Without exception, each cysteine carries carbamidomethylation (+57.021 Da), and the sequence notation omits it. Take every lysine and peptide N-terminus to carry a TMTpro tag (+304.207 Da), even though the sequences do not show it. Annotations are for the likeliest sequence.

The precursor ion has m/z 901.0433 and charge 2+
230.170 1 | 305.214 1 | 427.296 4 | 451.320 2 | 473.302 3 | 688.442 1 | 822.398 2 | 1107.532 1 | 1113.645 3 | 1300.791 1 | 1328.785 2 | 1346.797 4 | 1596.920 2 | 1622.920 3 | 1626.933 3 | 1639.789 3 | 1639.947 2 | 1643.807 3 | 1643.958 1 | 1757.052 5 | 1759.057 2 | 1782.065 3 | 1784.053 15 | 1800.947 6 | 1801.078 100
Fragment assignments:
305.214: tag ion
451.320: y1
688.442: b3
1113.645: y7
1801.078: p
Candidates, best first:
1) LNRPLTLSEK with a sodium ion in place of a proton (+21.982 Da) (unlocalised) - 40%
Neutral mass: 1800.072 Da

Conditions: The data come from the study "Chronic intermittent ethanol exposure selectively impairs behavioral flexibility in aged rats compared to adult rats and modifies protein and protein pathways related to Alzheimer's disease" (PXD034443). The biological material was derived from Rattus norvegicus. The sample was digested using trypsin. MS/MS acquired on Q Exactive HF.